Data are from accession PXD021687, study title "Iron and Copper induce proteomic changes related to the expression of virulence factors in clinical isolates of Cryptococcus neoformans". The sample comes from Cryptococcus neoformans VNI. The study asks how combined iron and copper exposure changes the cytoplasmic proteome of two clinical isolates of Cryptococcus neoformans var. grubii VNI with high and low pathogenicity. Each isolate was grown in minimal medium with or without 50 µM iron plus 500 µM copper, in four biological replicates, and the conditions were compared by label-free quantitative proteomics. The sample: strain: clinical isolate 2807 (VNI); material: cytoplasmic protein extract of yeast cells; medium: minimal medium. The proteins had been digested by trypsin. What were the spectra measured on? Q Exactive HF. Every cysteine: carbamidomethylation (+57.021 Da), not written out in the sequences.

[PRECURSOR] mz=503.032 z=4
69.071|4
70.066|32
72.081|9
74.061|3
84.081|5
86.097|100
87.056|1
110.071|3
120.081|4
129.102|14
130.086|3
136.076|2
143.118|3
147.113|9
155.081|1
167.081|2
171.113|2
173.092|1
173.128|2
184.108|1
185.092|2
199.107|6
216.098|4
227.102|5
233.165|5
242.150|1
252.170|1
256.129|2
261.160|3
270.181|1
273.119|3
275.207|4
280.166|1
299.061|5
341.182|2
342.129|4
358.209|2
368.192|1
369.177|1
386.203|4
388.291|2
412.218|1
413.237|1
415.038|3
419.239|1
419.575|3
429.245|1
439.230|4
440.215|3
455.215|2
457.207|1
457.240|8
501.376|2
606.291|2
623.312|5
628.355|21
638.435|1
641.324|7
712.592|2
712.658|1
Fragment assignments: 70.066 (P immonium); 74.061 (y1++); 84.081 (K-NH3 immonium); 86.097 (L/I immonium); 87.056 (N immonium); 110.071 (H immonium); 129.102 (y1-H2O); 130.086 (y1-NH3); 136.076 (Y immonium); 143.118 (int GL-CO); 147.113 (y1); 167.081 (int PS-H2O); 171.113 (int GL); 185.092 (int PS); 199.107 (int PE-CO); 216.098 (b2); 227.102 (int PE); 242.150 (int GLA); 256.129 (int APS); 273.119 (b3); 275.207 (y2); 342.129 (int PED); 358.209 (a4); 368.192 (b4-H2O); 369.177 (b4-NH3); 386.203 (b4); 388.291 (y3); 419.239 (y10+++); 429.245 (a5); 439.230 (b5-H2O); 440.215 (b5-NH3); 455.215 (int IPED); 457.240 (b5); 501.376 (y4); 623.312 (b7-H2O); 628.355 (y10++); 638.435 (y5); 641.324 (b7)
Top candidate: TNGLAPSIPEDLYHLIKK (confidence 0.99)
Elemental formula: C92H149N23O27
Calculated monoisotopic mass: 2008.0993 Da
Cleavages seen: 11 of 17
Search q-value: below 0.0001
Protein match: Small subunit ribosomal protein S13e (CNAG_01153, J9VKK2)
Location: 77-94
Taxon: Cryptococcus neoformans
Residues the ladder does not order: T1-N2, P6-S7, P9-Y13